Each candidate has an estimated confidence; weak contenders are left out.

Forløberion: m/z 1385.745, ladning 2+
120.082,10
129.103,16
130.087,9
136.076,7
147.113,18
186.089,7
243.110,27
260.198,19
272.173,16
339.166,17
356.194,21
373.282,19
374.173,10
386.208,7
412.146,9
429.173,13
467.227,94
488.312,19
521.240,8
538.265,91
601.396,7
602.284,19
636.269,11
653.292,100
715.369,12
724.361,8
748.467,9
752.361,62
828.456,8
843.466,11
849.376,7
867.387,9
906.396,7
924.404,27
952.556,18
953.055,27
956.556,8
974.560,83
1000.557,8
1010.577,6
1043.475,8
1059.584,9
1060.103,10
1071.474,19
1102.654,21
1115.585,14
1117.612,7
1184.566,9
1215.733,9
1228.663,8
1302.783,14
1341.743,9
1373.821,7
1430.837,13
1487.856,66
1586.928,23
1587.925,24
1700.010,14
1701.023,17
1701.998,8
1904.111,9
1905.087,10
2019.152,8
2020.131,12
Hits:
- (pyro)-ELGGQADVDGFLVGGASLKPEFIDIIK (confidence 0.75)
- other (confidence 0.25)
Precursor neutral mass: 2769.475 Da
Annotated peaks: 120.082 [immonium F], 129.103 [y1-H2O], 130.087 [y1-NH3], 147.113 [y1], 186.089 [internal GQ], 243.110 [internal GGQ], 260.198 [y2], 339.166 [b4], 356.194 [internal LGGQ], 373.282 [y3], 374.173 [internal PEF], 467.227 [b5], 488.312 [y4], 521.240 [b6-NH3], 538.265 [b6], 601.396 [y5], 602.284 [internal PEFID], 636.269 [b7-NH3], 653.292 [b7], 715.369 [internal PEFIDI], 724.361 [a8], 748.467 [y6], 752.361 [b8], 849.376 [b9-H2O], 867.387 [b9], 906.396 [b10-H2O], 924.404 [b10], 952.556 [y18(2+)], 953.055 [y18(2+) iso1], 956.556 [y8-H2O], 974.560 [y8], 1059.584 [y20(2+)], 1071.474 [b11], 1102.654 [y9], 1184.566 [b12], 1215.733 [y10], 1302.783 [y11], 1373.821 [y12], 1430.837 [y13], 1487.856 [y14], 1586.928 [y15], 1587.925 [y15 iso1], 1700.010 [y16], 1701.023 [y16 iso1], 1904.111 [y18], 2019.152 [y19]

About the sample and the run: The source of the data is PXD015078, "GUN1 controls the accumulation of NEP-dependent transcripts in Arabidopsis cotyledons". Organism: Arabidopsis thaliana. Conditions of this sample: strain: Col-0; genotype: wild type; material: seedlings (cotyledons); treatment: none (no lincomycin); time: 6 days after sowing; extract: soluble protein fraction. Proteins were digested with trypsin. The mass spectrometer was Q Exactive.